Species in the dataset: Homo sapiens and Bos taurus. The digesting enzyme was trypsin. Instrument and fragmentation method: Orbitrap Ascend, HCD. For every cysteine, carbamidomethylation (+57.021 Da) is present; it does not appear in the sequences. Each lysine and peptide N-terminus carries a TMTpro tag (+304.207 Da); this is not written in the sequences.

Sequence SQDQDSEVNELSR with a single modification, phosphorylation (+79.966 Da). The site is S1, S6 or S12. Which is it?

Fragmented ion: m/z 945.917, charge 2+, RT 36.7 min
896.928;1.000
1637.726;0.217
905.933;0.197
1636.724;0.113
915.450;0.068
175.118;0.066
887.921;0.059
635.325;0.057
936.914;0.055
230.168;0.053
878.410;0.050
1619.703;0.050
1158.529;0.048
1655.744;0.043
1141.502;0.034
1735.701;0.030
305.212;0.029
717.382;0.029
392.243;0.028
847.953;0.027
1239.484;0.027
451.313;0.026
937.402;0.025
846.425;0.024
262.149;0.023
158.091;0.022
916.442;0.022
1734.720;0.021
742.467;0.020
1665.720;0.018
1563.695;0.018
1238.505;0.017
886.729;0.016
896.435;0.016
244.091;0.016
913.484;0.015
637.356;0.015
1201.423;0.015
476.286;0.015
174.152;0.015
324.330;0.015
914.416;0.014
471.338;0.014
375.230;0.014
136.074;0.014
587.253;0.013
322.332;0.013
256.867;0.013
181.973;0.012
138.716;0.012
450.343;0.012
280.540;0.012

Fits S6, not S1: b1 at 392.243, b3 at 635.325 and b5 at 878.410. Compatible with y2 at 262.149, y6 at 717.382 and y7 at 846.425: S6. Not compatible: S12. The site is S6, and the peptide is written SQDQDS[Phospho]EVNELSR.

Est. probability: 0.99
Assigned peaks:
158.091,y1-NH3
175.118,y1
244.091,int QD
262.149,y2
305.212,whole tag
375.230,y3
392.243,b1
635.325,b3
717.382,y6
846.425,y7
878.410,b5
896.928,prec-H3PO4²⁺
915.450,y8-H3PO4
936.914,prec-H2O²⁺
937.402,prec-NH3²⁺
1158.529,y10-H3PO4
1238.505,y10-H2O
1239.484,y10-NH3